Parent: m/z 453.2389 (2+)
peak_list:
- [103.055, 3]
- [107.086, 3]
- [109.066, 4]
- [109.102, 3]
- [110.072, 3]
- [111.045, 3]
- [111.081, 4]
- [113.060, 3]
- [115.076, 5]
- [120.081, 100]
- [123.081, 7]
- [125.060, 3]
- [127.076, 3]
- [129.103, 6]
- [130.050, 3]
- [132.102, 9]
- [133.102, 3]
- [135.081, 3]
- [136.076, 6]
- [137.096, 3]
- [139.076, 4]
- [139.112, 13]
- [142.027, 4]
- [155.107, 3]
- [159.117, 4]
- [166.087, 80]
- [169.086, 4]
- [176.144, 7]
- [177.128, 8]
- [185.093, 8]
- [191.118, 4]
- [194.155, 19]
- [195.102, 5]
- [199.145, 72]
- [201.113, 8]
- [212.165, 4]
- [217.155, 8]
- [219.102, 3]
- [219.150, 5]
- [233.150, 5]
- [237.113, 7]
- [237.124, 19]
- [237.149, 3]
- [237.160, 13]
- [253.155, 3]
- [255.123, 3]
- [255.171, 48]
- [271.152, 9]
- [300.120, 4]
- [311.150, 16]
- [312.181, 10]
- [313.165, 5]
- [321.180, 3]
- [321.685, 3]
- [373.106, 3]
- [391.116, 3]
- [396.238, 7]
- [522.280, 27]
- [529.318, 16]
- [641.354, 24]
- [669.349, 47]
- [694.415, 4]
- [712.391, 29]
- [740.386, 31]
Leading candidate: RNPPGFAF
Posterior probability: 0.95
Formula: C43H60N12O10
Monoisotopic mass: 904.4555 Da
Backbone bonds with an ion: 4 of 7
What each peak is: 120.081 [immonium F] | 166.087 [y1+] | 669.349 [b6+] | 740.386 [b7+] | 712.391 [a7+] | 522.280 [b5+] | 641.354 [a6+] | 237.124 [y2+] | 271.152 [b2+]

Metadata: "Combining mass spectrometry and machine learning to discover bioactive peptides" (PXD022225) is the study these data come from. The sample under study is from Mus musculus. Conditions of this sample: material: brain; strain: C57BL/KS; genotype: Lepr db/+; health: lean control; time: age 15 weeks. The peptides under study were measured in the absence of a protease digestion step. Frag. method: HCD.